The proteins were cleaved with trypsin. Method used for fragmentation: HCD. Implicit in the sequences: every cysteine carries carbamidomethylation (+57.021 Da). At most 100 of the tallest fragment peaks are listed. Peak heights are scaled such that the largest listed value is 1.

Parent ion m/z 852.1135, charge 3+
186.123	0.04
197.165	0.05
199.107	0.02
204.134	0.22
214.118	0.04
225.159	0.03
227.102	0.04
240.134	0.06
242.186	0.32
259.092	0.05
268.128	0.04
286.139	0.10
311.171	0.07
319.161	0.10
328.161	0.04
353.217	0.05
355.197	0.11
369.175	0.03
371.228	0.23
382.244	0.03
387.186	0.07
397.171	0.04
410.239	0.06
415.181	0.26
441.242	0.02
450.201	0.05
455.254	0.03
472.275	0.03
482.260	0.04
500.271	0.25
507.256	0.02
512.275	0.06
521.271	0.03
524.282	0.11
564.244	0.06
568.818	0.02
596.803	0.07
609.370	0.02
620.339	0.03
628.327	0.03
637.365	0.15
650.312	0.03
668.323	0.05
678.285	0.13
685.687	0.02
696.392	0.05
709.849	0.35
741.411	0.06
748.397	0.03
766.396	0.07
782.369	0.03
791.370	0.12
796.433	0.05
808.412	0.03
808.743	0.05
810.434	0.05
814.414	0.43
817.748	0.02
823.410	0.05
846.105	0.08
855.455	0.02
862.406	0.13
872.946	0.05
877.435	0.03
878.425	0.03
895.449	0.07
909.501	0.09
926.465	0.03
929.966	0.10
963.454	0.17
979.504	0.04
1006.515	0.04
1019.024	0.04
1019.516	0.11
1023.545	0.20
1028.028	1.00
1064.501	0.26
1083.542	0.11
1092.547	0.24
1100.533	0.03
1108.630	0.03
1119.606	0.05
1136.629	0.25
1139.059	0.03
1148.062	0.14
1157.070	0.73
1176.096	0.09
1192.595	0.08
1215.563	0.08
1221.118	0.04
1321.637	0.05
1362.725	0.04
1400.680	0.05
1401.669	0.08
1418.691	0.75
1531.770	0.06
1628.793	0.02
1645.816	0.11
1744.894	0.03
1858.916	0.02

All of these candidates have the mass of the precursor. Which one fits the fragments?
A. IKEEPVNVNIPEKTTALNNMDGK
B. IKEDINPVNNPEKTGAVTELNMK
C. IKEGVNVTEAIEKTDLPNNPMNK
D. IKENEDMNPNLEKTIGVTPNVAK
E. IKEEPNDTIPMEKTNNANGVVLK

The answer is A.

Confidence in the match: almost certain, 99%
Fragment assignments: 1028.028: y19++ | 1418.691: y13 | 1157.070: y21++ | 814.414: y15-H2O++ | 709.849: y13++ | 242.186: b2 | 1064.501: y10 | 1136.629: b10 | 500.271: b4 | 1092.547: y20++ | 371.228: b3 | 204.134: y2 | 1023.545: b9 | 963.454: y9 | 637.365: internal PVNVNI | 1148.062: y21-H2O++ | 862.406: y8 | 678.285: y6 | 791.370: y7 | 524.282: internal PVNVN | 355.197: internal PEK | 1019.516: y19-NH3++ | 1645.816: y15 | 1083.542: y20-H2O++ | 319.161: y3 | 929.966: y17++ | 1176.096: b21++ | 909.501: b8 | 1401.669: y13-NH3 | 846.105: precursor-H2O+++ | 1192.595: y11 | 596.803: y11++ | 387.186: y7-H2O++ | 311.171: internal PVN | 766.396: y14++ | 410.239: internal PVNV | 512.275: b9++ | 564.244: y5 | 1531.770: y14 | 796.433: b14++ | 353.217: b3-H2O | 810.434: b7 | 1321.637: y12 | 696.392: b6 | 823.410: y15++ | 872.946: y16++ | 450.201: y4 | 1400.680: y13-H2O | 1119.606: b10-NH3 | 259.092: internal EE | 227.102: internal EP | 1362.725: b12 | 214.118: internal VN | 979.504: y18++ | 1019.024: y19-H2O++ | 1221.118: y22++ | 186.123: y2-H2O | 1006.515: b9-NH3 | 328.161: internal NVN | 482.260: b4-H2O | 1108.630: a10 | 472.275: a4 | 628.327: internal PEKTTA | 1744.894: y16 | 225.159: b2-NH3 | 455.254: b8++ | 441.242: internal NVNI | 1858.916: y17 | 1628.793: y15-NH3 | 199.107: internal EP-CO | 568.818: b10++